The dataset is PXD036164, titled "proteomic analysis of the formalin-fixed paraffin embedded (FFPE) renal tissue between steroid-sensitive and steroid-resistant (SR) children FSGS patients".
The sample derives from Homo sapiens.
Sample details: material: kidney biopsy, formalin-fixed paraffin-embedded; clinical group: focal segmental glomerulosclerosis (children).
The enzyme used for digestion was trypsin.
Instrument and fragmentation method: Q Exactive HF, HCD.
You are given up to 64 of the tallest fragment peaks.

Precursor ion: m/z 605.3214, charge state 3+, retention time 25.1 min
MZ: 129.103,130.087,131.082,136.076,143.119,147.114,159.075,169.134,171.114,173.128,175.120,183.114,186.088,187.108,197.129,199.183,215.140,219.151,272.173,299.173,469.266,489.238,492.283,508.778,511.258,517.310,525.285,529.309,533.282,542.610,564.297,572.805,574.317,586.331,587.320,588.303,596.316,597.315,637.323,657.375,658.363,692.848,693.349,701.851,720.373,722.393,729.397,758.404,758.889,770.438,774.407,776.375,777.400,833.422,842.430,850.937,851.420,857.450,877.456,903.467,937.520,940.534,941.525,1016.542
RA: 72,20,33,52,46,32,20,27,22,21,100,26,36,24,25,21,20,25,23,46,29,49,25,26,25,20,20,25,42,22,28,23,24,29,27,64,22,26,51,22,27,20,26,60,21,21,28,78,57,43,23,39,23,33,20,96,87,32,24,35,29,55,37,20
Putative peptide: IGQLEEQLEQEAK[Methyl]ER, 65% / IGQLEEQLEQEAKE[Methyl]R, 25% / another sequence or form, 10%
Positional isomers that this scan does not fully resolve.
Taxon: Homo sapiens | Measured neutral mass: 1812.942 Da
Peak annotations (first sequence): 143.12 = a2; 171.11 = b2; 175.12 = y1; 299.17 = b3; 508.78 = y8^2; 517.31 = y4; 564.30 = y9-17^2; 572.81 = y9^2; 637.32 = y10^2; 692.85 = y11-18^2; 693.35 = y11-18^2 isotope; 701.85 = y11^2; 758.40 = y12^2; 774.41 = y6; 842.43 = y14-17^2; 850.94 = y14^2; 903.47 = y7; 1016.54 = y8